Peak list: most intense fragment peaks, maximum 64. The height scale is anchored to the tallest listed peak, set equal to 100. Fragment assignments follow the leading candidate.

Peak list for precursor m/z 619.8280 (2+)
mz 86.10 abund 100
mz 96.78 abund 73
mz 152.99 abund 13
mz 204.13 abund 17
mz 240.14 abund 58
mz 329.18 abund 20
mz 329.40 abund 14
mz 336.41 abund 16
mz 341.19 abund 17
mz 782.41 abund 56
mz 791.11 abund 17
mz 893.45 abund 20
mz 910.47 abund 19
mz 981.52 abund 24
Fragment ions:
y2: 204.13
y3: 341.19
y7: 782.41
y8: 910.47
y9: 981.52
b4: 329.18
y8-NH3: 893.45
b3-H2O: 240.14
L/I immonium: 86.10
Peptide call: GSIAQAEQLHGK [0.90]
Modified residues: none; Molecular formula: C52H87N17O18; Explained intensity: 71%; Backbone bonds with an ion: 5 of 11; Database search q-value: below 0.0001; From protein: Bifunctional purine biosynthesis protein PurH (purH, P12048); Residues: 234-245; Measured neutral mass: 1237.641 Da

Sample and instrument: Organisms in this study: Escherichia coli and Bacillus subtilis subsp. subtilis 6051-HGW. Recorded for this sample: strain: ATCC 6051; material: cells; medium: Bacillus minimal medium with glucose; treatment: glucose-2-13C labeling; dose: 0% 13C2 glucose (natural abundance). Proteolysis was carried out with trypsin. Fragmentation: HCD; instrument: Q Exactive Plus.